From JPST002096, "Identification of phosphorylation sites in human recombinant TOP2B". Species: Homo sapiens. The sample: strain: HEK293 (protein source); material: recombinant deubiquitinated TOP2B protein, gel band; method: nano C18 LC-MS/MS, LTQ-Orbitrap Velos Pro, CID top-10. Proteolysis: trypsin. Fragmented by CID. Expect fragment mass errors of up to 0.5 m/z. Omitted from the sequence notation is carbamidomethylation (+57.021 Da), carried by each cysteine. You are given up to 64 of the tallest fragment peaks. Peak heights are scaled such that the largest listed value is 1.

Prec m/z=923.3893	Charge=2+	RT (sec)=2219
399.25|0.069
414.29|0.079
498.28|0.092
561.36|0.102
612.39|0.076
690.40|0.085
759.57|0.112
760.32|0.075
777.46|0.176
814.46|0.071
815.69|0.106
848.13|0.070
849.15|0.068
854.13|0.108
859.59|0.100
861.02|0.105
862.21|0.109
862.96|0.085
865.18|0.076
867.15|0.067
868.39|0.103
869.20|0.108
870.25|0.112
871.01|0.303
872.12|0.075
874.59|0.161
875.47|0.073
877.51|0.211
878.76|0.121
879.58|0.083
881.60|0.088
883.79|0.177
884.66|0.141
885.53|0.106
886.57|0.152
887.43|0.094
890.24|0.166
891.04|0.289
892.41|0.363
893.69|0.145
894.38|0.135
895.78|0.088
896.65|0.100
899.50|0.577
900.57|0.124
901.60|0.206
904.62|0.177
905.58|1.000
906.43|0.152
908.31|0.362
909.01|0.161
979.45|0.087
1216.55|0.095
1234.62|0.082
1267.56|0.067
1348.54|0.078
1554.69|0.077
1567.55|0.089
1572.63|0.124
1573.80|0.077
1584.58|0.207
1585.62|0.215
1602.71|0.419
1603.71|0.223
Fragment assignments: y4+ at 414.29; y5+ at 561.36; y6+ at 690.40; y7+ at 777.46; y8+ at 892.41; y9+ at 979.45; y11+ at 1234.62; y12+ at 1348.54; b4+ at 399.25; b5+ at 498.28; b6+ at 612.39; b8+ at 867.15; b15+ at 1602.71; y11-H2O+ at 1216.55; b12-H2O+ at 1267.56; b15-H2O+ at 1584.58; b15+ iso1 at 1603.71
Proposed peptides:
1. VVEAVNSDSDSEFGIPK, carrying an iron(III) ion in place of three protons (+52.911 Da) at an undetermined site: 0.90
Protein match: DNA topoisomerase 2-beta (TOP2B, Q02880)
Location: 1516-1532
Neutral mass: 1844.764 Da